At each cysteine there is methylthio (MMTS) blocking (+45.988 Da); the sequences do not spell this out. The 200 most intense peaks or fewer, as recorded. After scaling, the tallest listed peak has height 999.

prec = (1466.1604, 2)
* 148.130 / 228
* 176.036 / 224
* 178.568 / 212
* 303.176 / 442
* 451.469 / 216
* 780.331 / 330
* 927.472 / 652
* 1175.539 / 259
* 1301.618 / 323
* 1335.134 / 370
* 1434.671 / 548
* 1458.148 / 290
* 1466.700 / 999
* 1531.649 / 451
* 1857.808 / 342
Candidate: AQHDEAQQNAFYQVLNM[Oxidation]PNLNADQR (toss-up)
Measured neutral mass: 2930.306 Da
Peak identities: {"303.18": "y2", "927.47": "y8", "1301.62": "y11", "780.33": "b7", "1531.65": "b13"}

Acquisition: The peptides come from proteins digested with trypsin. Fragmented by HCD.